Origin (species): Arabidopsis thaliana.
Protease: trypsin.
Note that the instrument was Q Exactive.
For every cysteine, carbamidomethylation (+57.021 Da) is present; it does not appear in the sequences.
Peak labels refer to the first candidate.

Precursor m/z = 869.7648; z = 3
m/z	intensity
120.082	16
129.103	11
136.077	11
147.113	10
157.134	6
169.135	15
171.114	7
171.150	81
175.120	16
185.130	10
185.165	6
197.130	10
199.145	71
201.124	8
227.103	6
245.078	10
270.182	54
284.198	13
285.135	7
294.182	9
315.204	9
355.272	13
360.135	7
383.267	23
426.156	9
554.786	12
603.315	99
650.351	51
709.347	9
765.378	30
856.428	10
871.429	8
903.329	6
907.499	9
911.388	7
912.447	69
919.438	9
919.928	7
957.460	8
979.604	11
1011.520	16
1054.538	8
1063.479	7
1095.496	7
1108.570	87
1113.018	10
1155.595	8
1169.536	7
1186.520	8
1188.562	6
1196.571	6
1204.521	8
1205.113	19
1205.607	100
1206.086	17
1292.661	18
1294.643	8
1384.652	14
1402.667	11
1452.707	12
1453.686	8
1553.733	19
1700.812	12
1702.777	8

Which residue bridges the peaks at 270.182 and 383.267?
The step is 113.085; leucine or isoleucine (L/I) has residue mass 113.084 and matches it.

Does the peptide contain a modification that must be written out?
Nope.

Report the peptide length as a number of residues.
Number of residues: 23.

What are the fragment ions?
175.120 = y1 +R, 650.351 = y6, 765.378 = y7 +D, 912.447 = y8 +F, 1011.520 = y9 +V, 1108.570 = y10 +P, 554.786 = y10++, 1205.607 = y11 +P, 603.315 = y11++, 1292.661 = y12 +S, 1452.707 = y13 +C, 1553.733 = y14 +T, 1700.812 = y15 +F, 919.438 = y16++ +H, 1063.479 = y18++ +CQ, 1113.018 = y19++ +V, 199.145 = b2 +VV, 270.182 = b3 +A, 383.267 = b4 +L, 907.499 = b8, 1155.595 = b10 +FT, 1402.667 = b12 +CS, 1196.571 = y21-NH3++, 1384.652 = b12-H2O, 171.150 = a2, 355.272 = a4, 157.134 = internal AL-CO, 169.135 = internal PV-CO, 171.114 = internal VA, 185.130 = internal AL, 197.130 = internal PV, 201.124 = internal SL, 284.198 = internal VAL, 285.135 = internal HF, 294.182 = internal PPV, 426.156 = internal CQH, 120.082 = Imm-F

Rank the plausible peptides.
VVALVCQHFTCSPPVFDSSSLTR, 99%

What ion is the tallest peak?
The annotation at m/z 1205.607 is y11, which stands for the last 11 residues (PPVFDSSSLTR), charge 1+.

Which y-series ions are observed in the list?
y1, y6, y7, y8, y9, y10, y11, y12, y13, y14, y15, y16, y18 and y19.

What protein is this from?
(thale cress) hypothetical protein (AT9943_LOCUS14718, A0A7G2EZS6), residues 872 to 894; number of other genes with the same peptide: 3.